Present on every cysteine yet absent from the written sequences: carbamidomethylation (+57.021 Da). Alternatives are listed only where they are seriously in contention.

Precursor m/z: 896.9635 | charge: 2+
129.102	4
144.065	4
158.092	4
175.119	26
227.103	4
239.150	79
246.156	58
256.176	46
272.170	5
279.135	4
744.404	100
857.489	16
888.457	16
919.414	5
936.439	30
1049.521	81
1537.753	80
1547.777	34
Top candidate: VRPLYDIPWMFEAR (90%)
Share of listed intensity explained: 96%; Cleavages seen: 5 of 13; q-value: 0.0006; Precursor neutral mass: 1791.912 Da; Residues the ladder does not order: V1-R2, P3-D6, P8-E12
Peak identities:
y1: 175.119
y2: 246.156
y7: 936.439
y8: 1049.521
y12: 1537.753
b2: 256.176
b6: 744.404
b7: 857.489
b12: 1547.777
y1-NH3: 158.092
y7-NH3: 919.414
b2-NH3: 239.150
precursor-NH3²⁺: 888.457

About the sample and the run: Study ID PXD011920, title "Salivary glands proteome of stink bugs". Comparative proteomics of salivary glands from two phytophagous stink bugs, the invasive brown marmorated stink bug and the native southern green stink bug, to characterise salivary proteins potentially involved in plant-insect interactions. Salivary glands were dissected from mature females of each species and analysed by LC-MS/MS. Salivary glands of four mature females per species dissected, sonicated in extraction buffer, centrifuged; reduced, alkylated, 2D Clean-Up Kit, in-solution trypsin digestion; nanoLC-ESI Q Exactive Plus, positive mode. Recorded for this sample: material: salivary glands (mature females); extract: soluble protein, trypsin digest. Proteolysis: trypsin. These spectra were measured on Q Exactive Plus.